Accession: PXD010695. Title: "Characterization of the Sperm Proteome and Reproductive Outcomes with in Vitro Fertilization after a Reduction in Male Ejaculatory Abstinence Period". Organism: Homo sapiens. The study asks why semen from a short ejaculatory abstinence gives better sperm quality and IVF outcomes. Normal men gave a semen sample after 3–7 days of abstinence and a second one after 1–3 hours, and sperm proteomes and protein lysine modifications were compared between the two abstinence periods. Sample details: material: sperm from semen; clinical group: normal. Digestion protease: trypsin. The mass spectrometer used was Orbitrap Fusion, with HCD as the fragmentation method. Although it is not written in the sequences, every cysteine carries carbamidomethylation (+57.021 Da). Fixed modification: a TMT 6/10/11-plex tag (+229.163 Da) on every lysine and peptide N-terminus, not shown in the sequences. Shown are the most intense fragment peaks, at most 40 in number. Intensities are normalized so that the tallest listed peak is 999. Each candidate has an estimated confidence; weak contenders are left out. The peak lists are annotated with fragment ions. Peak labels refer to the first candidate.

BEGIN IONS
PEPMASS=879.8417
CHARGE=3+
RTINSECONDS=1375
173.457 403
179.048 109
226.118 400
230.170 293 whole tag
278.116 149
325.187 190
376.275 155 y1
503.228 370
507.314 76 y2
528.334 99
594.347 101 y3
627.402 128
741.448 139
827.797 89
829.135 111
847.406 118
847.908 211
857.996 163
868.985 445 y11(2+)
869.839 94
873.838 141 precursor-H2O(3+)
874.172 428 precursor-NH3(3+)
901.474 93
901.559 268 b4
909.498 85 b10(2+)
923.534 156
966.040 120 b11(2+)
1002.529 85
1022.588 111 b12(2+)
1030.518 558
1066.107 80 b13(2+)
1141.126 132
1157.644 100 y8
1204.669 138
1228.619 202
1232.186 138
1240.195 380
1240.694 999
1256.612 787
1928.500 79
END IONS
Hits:
  KAQDKAESYSLISMK plus a sodium ion in place of a proton (+21.982 Da), site not determined, probability 90%
Source protein: A-kinase anchor protein 3 (AKAP3, O75969); Position in protein: 396-410; Measured neutral mass: 2636.503 Da